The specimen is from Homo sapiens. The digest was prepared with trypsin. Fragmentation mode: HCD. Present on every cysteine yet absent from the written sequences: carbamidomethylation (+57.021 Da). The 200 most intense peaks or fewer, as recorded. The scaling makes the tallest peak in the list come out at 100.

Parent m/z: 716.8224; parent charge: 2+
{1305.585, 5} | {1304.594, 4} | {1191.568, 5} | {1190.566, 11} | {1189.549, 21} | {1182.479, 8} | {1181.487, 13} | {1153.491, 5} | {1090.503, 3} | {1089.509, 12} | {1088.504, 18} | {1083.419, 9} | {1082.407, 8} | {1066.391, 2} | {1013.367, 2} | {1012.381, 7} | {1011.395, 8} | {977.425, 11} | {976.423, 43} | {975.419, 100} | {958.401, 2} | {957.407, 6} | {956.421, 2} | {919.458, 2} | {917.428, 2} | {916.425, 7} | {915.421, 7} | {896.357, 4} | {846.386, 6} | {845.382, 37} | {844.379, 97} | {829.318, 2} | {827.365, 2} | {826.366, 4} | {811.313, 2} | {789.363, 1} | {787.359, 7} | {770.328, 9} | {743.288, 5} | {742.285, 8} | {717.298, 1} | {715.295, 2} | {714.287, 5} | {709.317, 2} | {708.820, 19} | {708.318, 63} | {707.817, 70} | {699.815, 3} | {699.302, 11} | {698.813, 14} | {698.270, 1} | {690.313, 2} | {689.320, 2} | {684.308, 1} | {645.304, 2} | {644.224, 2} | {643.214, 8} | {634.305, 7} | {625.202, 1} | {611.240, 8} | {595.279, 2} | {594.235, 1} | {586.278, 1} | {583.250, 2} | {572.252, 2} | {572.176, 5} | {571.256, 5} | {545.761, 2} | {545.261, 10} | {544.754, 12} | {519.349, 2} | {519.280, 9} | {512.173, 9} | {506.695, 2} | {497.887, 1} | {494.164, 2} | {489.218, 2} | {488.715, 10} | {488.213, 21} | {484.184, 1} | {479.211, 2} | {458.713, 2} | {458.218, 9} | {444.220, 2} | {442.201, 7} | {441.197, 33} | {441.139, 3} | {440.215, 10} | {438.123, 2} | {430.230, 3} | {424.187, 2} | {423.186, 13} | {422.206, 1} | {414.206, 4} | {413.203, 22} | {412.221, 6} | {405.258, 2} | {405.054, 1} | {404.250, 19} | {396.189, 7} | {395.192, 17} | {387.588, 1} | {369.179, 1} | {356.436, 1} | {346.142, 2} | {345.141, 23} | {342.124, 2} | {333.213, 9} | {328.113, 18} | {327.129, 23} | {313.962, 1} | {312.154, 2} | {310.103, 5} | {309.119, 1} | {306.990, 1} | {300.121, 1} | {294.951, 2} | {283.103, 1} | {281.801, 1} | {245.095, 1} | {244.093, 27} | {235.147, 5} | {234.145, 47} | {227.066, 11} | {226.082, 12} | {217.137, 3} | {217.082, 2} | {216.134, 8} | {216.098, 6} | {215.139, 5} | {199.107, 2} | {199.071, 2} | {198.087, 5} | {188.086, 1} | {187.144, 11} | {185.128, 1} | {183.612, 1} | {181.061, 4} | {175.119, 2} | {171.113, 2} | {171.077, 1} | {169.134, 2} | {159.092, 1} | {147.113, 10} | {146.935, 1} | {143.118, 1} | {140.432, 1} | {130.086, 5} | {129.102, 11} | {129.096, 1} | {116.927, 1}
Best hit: QDTLMGH(ox)DDAVSK - very high, 99%
Mods: oxidation on H7 | Molecular formula: C57H93N17O24S | Calculated mass: 1431.6300 Da | Matched intensity: 73% | Protein: Protein FAN (NSMAF, Q92636) | Protein positions: 707-719 | Species: Homo sapiens | Observed mass: 1431.630 Da | Order not shown by the fragments: Q1-D2
Assigned peaks: y1 at 147.113, y2 at 234.145, y3 at 333.213, y4 at 404.250, y5 at 519.280, y6 at 634.305, y7 at 787.359, y8 at 844.379, y9 at 975.419, y9^2 at 488.213, y10 at 1088.504, y10^2 at 544.754, y11 at 1189.549, y11^2 at 595.279, b2 at 244.093, b3 at 345.141, y1-18 at 129.102, y1-17 at 130.086, y2-18 at 216.134, y7-17 at 770.328, y8-18 at 826.366, y9-18 at 957.407, y9-18^2 at 479.211, y11-18^2 at 586.278, b2-18 at 226.082, b2-17 at 227.066, b3-18 at 327.129, b3-17 at 328.113, b4-18 at 440.215, b4-17 at 441.197, b5-18 at 571.256, b8-18 at 896.357, b11-18 at 1181.487, a2 at 216.098, precursor-18^2 at 707.817, int AV-28 at 143.118, int AV at 171.113, int TL-28 at 187.144, int DT-18 at 199.071, int TL at 215.139, int DT at 217.082, int MGH(ox) at 342.124, int GH(ox)DD at 441.139, y2-18 M+1 at 217.137, y2 M+1 at 235.147, b2 M+1 at 245.095, b3 M+1 at 346.142, b4-17 M+1 at 442.201, y9^2 M+1 at 488.715, y9^2 M+2 at 489.218, precursor-18^2 M+1 at 708.318, precursor-18^2 M+2 at 708.820, precursor-18^2 M+3 at 709.317, y8-18 M+1 at 827.365, y8 M+1 at 845.382, y8 M+2 at 846.386, y9 M+1 at 976.423, y9 M+2 at 977.425, y10 M+1 at 1089.509